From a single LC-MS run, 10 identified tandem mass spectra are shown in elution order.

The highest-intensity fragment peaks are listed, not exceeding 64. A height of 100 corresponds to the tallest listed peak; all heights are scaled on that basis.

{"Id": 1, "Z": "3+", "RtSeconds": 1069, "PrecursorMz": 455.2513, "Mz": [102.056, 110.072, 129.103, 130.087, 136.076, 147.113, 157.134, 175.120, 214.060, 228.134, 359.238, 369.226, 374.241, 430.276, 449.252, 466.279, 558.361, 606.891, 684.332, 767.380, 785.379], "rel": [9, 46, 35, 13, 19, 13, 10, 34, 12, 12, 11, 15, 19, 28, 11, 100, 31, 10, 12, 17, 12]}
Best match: ERVPSDTLPPPR, 0.90
Calculated monoisotopic mass: 1362.7256 Da
Share of listed intensity explained: 45%
Order not shown by the fragments: E1-D6
Assignments: {"a1": 102.056, "y1": 175.120, "y3": 369.226, "precursor-H2O^3": 449.252, "y4": 466.279, "b6": 684.332, "b7-H2O": 767.380, "b7": 785.379}

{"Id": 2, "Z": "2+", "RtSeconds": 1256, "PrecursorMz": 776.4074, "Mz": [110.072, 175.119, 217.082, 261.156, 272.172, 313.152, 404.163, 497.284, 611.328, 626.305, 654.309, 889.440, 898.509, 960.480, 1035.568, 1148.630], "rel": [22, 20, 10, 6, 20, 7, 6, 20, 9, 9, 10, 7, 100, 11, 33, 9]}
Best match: ATAC[Carbamidomethyl]IHPNQVATIR, 0.90
Calculated monoisotopic mass: 1550.7987 Da
Share of listed intensity explained: 67%
Order not shown by the fragments: A1-C4, P7-I13
Assignments: {"immonium H": 110.072, "y1": 175.119, "b4": 404.163, "a6": 626.305, "b6": 654.309, "y8": 898.509, "y9": 1035.568}

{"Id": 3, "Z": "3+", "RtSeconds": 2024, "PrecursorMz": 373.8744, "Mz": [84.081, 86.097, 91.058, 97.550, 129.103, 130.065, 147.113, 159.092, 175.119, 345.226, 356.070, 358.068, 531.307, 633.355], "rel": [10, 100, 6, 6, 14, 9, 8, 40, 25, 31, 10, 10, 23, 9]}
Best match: RM[Oxidation]ALTWGIR, 0.90
Calculated monoisotopic mass: 1118.6019 Da
Share of listed intensity explained: 73%
Order not shown by the fragments: R1-T5, G7-I8
Assignments: {"immonium L/I": 86.097, "immonium W": 159.092, "y1": 175.119, "y3": 345.226, "y4": 531.307}

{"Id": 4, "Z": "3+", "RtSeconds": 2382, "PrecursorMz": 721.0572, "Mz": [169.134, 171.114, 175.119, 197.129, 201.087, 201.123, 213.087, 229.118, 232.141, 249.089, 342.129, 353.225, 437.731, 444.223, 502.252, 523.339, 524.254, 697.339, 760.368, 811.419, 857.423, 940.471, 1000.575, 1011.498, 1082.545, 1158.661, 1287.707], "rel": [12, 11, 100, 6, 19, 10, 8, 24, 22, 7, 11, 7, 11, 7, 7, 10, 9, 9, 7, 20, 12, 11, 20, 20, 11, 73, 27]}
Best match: VAPVRPPVNLDEPPRYGER, 0.90
Calculated monoisotopic mass: 2160.1440 Da
Share of listed intensity explained: 67%
Order not shown by the fragments: V1-A2, P3-R5, P6-D11, P13-R15, Y16-E18
Assignments: {"int. PV-CO": 169.134, "b2": 171.114, "y1": 175.119, "int. PV": 197.129, "int. LD-CO": 201.123, "int. LD": 229.118, "int. DEP": 342.129, "y7^2": 437.731, "y8^2": 502.252, "b5": 523.339, "y4": 524.254, "y6-NH3": 760.368, "y7-NH3": 857.423, "b11": 1158.661, "b12": 1287.707}

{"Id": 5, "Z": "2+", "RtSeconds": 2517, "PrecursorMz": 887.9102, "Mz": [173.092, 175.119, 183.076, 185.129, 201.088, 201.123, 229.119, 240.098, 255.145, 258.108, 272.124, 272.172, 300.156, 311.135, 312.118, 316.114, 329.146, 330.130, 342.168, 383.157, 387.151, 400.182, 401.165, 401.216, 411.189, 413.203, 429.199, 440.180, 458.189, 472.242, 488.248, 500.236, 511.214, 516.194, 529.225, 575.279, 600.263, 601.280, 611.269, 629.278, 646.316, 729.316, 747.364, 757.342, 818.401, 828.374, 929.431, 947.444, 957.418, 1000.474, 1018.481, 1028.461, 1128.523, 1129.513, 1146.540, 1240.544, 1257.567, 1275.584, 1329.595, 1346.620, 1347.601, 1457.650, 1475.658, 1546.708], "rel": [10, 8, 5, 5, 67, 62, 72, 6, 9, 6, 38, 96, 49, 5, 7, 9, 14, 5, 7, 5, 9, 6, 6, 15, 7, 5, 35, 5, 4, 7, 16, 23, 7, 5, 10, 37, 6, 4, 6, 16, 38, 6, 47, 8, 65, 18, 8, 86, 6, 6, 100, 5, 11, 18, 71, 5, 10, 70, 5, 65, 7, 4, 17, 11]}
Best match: DIAEAEQAEATASSEPR, 0.99
Calculated monoisotopic mass: 1773.8017 Da
Share of listed intensity explained: 94%
Order not shown by the fragments: D1-I2
Assignments: {"int. AT": 173.092, "y1": 175.119, "int. AE-H2O": 183.076, "int. IA": 185.129, "int. AE": 201.088, "a2": 201.123, "b2": 229.119, "int. EQ-H2O": 240.098, "y2-NH3": 255.145, "int. EQ": 258.108, "int. AEA": 272.124, "y2": 272.172, "b3": 300.156, "int. AEQ-H2O": 311.135, "int. EAE-H2O": 312.118, "int. AEQ": 329.146, "int. EAE": 330.130, "int. AEQA": 400.182, "int. AEAE": 401.165, "y3": 401.216, "b4-H2O": 411.189, "b4": 429.199, "int. EAEQ": 458.189, "a5": 472.242, "y4": 488.248, "b5": 500.236, "y5": 575.279, "a6": 601.280, "b6-H2O": 611.269, "b6": 629.278, "y6": 646.316, "y7": 747.364, "b7": 757.342, "y8": 818.401, "b8": 828.374, "y9-H2O": 929.431, "y9": 947.444, "b9": 957.418, "y10-H2O": 1000.474, "y10": 1018.481, "b10": 1028.461, "y11-H2O": 1128.523, "b11": 1129.513, "y11": 1146.540, "y12-H2O": 1257.567, "y12": 1275.584, "y13-NH3": 1329.595, "y13": 1346.620, "y14-H2O": 1457.650, "y14": 1475.658, "y15": 1546.708}

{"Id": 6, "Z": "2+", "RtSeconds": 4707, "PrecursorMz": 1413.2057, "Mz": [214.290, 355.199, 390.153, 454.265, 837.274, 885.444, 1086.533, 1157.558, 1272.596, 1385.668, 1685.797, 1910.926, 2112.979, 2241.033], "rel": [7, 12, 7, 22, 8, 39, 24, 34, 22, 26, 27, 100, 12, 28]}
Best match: TAVSLIGASDPGAGGSVLDAGGSPEQNLER, 0.90
Calculated monoisotopic mass: 2824.3839 Da
Share of listed intensity explained: 91%
Order not shown by the fragments: T1-I6, G7-A8, S9-D10, P11-A13, G14-V17, G21-S23, P24-R30
Assignments: {"b5-H2O": 454.265, "y7": 885.444, "y10": 1086.533, "y11": 1157.558, "y12": 1272.596, "y13": 1385.668, "y17": 1685.797, "y20": 1910.926, "y22": 2112.979, "y24": 2241.033}

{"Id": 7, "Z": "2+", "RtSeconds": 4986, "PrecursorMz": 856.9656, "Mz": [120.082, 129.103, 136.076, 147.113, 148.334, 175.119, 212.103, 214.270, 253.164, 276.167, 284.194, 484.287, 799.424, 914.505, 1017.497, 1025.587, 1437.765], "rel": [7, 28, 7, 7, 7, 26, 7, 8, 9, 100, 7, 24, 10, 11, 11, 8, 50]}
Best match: LRVDLSDLLPAEDTR, 0.90
Calculated monoisotopic mass: 1711.9105 Da
Share of listed intensity explained: 73%
Protein: Uncharacterized protein (NMQ05_11275, A0ACD4B225)
Order not shown by the fragments: L1-D4, L5-D7, P10-D13
Assignments: {"y1": 175.119, "b2-NH3": 253.164, "y2": 276.167, "b4": 484.287, "b7": 799.424, "y8": 914.505, "b9": 1025.587, "b13": 1437.765}

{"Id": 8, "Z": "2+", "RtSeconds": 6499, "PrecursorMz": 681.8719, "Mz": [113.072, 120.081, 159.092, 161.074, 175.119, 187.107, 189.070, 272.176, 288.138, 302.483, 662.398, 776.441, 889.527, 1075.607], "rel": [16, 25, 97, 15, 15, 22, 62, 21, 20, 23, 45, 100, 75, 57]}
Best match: GMVWLNGFLLGR, 0.99
Calculated monoisotopic mass: 1361.7278 Da
Share of listed intensity explained: 86%
Order not shown by the fragments: G1-M2, G7-G11
Assignments: {"immonium F": 120.081, "immonium W": 159.092, "a2": 161.074, "y1": 175.119, "b2": 189.070, "b3": 288.138, "y6": 662.398, "y7": 776.441, "y8": 889.527, "y9": 1075.607}

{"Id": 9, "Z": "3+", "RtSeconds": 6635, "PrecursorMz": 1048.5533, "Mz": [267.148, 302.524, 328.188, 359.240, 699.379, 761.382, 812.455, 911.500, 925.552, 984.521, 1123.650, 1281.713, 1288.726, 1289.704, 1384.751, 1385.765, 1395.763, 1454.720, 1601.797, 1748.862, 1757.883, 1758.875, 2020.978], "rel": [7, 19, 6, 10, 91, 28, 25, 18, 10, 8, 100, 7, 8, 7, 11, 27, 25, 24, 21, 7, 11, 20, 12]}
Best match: VLDDAGALRPMDTVFFGGGTPTLLPAGDLAR, 0.90
Calculated monoisotopic mass: 3142.6121 Da
Share of listed intensity explained: 71%
Protein: Heme chaperone HemW (MLI01_09260, A0A4Y4B2M6)
Order not shown by the fragments: V1-D3, D4-R9, P10-V14, G19-T20, P21-T22, P25-D28, L29-R31
Assignments: {"b3": 328.188, "y3": 359.240, "y7": 699.379, "y8": 812.455, "b9": 911.500, "y9": 925.552, "y11": 1123.650, "y13": 1281.713, "y15": 1395.763, "b14": 1454.720, "b15": 1601.797, "b16": 1748.862, "b20": 2020.978}

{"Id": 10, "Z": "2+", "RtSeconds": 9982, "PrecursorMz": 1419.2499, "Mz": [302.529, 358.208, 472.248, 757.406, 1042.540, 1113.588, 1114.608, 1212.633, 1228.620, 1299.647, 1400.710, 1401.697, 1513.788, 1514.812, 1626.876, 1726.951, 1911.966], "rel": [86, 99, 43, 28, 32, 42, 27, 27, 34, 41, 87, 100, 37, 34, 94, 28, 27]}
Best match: ANTGIQDLLDAVLLTADAGLDLTANPNK, 0.90
Calculated monoisotopic mass: 2836.4818 Da
Share of listed intensity explained: 65%
Order not shown by the fragments: A1-L9, D10-V12, G19-D21, L22-A24, P26-K28
Assignments: {"y3": 358.208, "y4": 472.248, "y7": 757.406, "y10": 1042.540, "y11": 1113.588, "y12": 1228.620, "y13": 1299.647, "y14": 1400.710, "y15": 1513.788, "y16": 1626.876, "y19": 1911.966}

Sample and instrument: Biological source: Microbacterium sp. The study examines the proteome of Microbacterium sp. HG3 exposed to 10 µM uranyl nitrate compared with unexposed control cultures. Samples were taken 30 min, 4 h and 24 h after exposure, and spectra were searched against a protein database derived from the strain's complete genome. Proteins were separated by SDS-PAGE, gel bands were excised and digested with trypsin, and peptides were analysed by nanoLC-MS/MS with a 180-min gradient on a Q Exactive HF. Conditions of this sample: strain: HG3. Enzyme: trypsin. The mass spectrometer was Q Exactive HF.